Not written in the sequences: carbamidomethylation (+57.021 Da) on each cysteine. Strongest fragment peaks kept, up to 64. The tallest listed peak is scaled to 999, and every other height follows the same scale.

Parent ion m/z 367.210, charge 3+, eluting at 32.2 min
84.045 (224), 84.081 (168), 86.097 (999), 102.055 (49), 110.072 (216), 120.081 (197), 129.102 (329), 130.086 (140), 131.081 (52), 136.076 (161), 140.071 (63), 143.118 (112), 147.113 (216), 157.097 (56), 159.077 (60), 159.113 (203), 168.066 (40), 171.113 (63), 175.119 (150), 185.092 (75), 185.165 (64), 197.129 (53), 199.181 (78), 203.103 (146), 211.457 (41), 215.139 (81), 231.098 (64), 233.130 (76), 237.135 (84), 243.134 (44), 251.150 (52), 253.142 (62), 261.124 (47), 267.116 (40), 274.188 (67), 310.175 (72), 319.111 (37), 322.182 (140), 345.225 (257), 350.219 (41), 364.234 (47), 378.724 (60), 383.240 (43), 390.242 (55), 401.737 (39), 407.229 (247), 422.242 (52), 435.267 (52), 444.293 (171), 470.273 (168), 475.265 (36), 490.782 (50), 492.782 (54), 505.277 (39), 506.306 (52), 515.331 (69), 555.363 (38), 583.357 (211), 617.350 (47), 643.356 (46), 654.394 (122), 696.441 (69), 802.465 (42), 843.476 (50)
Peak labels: 147.113 is y1; 310.175 is y2; 407.229 is y3; 643.356 is y5; 322.182 is y5++; 378.724 is y6++; 435.267 is y7++; 231.098 is b2; 129.102 is y1-H2O; 130.086 is y1-NH3; 490.782 is y8-H2O++; 203.103 is a2; 350.219 is internal-LHV; 364.234 is internal-LLH; 84.045 is imm. E-H2O; 84.081 is imm. K-NH3; 86.097 is imm. L/I; 102.055 is imm. E; 110.072 is imm. H; 136.076 is imm. Y
Likeliest peptide: TELLHVPYK [0.99]
Modified residues: none | Formula: C52H82N12O14 | Calculated mass: 1098.6073 Da | Bonds covered: 6 of 8 | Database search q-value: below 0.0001 | Protein match: Probable extra-cytoplasmic solute receptor (H16_A1110, Q0KCM0) | Location: 182-190 | Measured neutral mass: 1098.608 Da | Residues whose order the peaks leave open: T1-E2, H5-V6
Apparently also in the isolation window: TGVM(+15.99)LSLHVK [z=3] - 159.077 is b2; 383.240 is y3; 583.357 is y5; 696.441 is y6; 843.476 is y7

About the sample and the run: The sample material stems from Cupriavidus necator H16. Bead-beating lysis in urea/TEAB, DTT reduction, chloroacetamide alkylation, Lys-C and trypsin digestion, SPE cleanup; nanoLC C18 (50 cm) 90 min gradient on Q Exactive HF, data-dependent top-8 acquisition, label-free. Sample conditions: strain: H16 (DSM 428); genome: GCA_000009285.2; material: whole cells; setting: chemostat steady state; medium: minimal medium, ammonium limitation (fructose carbon source); dilution rate: 0.25 per hour. Peptides were generated by digestion with trypsin. Spectra were recorded on Q Exactive HF using HCD fragmentation.